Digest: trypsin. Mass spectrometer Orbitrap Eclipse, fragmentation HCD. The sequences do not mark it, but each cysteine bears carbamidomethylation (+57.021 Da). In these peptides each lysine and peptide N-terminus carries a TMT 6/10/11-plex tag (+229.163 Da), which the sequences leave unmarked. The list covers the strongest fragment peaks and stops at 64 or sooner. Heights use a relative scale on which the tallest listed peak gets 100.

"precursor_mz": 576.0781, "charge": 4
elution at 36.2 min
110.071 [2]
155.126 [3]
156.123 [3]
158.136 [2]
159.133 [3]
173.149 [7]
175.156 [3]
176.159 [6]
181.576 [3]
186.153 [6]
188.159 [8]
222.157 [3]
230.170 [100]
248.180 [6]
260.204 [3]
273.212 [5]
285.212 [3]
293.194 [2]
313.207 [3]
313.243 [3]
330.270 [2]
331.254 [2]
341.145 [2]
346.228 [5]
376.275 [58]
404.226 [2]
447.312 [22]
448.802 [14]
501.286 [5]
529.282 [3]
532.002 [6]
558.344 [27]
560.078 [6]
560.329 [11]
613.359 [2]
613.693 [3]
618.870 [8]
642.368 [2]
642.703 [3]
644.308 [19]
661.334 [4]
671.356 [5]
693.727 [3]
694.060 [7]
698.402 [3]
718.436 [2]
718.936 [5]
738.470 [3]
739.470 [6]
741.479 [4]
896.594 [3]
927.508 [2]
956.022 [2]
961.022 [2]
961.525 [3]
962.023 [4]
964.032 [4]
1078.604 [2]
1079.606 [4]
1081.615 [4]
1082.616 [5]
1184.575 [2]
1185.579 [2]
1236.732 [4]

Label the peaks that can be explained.
376.275	y1 +K
896.594	y3 +YK
448.802	y3(2+)
1236.732	y6 +PQD
618.870	y6(2+)
532.002	y7(3+) +K
613.359	y9(3+) +ED
642.368	y10(3+) +S
529.282	b3-CH4SO
644.308	b4-CH4SO
560.078	prec-CH4SO(4+)
341.145	internal PQD
698.402	internal DKPQ
230.170	tag ion
560.329	prec-CH4SO(4+)+i
613.693	y9(3+)+i
642.703	y10(3+)+i

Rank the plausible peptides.
M(+15.99)SEDKPQDYKK, probability 0.99

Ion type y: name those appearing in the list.
y1, y3, y6, y7, y9 and y10.

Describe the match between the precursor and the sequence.
Since the calculated m/z is 576.0787, the error works out to -1.1 ppm.

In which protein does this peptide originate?
Catenin beta-1 (Ctnnb1, Q02248), residues 662 to 672.

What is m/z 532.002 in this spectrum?
It is y7(3+) at m/z 532.002: the last 7 residues (KPQDYKK), charge 3+.